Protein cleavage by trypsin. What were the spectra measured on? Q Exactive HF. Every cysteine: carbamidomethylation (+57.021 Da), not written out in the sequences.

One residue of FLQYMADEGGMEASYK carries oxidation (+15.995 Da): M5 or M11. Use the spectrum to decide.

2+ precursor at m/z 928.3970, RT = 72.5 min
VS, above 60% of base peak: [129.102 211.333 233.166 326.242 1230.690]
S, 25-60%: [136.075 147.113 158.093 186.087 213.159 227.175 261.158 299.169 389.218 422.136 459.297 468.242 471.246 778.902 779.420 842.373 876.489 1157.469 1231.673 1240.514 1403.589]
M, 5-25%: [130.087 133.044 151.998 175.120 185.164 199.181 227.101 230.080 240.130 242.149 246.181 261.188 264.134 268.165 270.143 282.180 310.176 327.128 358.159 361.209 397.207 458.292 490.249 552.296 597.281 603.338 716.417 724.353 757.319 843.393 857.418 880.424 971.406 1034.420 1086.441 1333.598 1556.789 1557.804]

Fits M5, not M11: y8 at 842.373, y9 at 971.406 and y11 at 1157.469. The modified residue is M5: FLQYM(+15.99)ADEGGMEASYK.

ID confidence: very strong, 99%
Annotated peaks: 233.166: a2; 129.102: y1-H2O; 136.075: immonium Y; 468.242: y4; 1157.469: y11; 1403.589: y13-CH4SO; 1240.514: y12-CH4SO; 261.158: b2; 389.218: b3; 147.113: y1; 842.373: y8; 971.406: y9; 1086.441: y10; 397.207: y3; 310.176: y2; 130.087: y1-NH3; 597.281: y5